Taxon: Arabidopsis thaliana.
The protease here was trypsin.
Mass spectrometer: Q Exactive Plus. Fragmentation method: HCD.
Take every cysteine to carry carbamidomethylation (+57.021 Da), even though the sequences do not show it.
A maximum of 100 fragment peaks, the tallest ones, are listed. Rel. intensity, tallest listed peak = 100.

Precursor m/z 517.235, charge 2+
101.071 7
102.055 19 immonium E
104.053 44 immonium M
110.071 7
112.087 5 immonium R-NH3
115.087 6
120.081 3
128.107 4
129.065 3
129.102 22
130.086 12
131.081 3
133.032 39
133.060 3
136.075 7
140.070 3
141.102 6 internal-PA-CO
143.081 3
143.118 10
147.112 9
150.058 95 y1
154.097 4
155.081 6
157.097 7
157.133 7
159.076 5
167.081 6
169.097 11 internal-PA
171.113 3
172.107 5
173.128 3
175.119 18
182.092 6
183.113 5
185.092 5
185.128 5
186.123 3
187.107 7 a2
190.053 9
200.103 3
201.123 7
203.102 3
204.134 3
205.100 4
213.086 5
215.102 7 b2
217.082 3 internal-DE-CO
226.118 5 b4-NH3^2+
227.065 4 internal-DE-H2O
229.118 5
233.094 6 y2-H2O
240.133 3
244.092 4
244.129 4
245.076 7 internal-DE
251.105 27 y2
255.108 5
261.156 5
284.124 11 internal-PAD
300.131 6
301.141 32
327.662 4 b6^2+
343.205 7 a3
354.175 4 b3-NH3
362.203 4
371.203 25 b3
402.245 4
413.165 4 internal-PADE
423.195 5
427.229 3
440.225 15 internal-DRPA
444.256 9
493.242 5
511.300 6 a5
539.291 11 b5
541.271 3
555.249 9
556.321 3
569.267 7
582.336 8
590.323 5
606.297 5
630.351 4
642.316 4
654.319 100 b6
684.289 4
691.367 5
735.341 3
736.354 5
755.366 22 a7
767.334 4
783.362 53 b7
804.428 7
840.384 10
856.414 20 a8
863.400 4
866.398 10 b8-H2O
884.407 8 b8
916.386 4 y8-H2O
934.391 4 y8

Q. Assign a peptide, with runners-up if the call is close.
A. VDRPADETM
How sure: very high

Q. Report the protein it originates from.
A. Small ribosomal subunit protein eS1y (RPS3AB, Q42262), residues 244 to 252 (not unique: other genes encoding it, 1).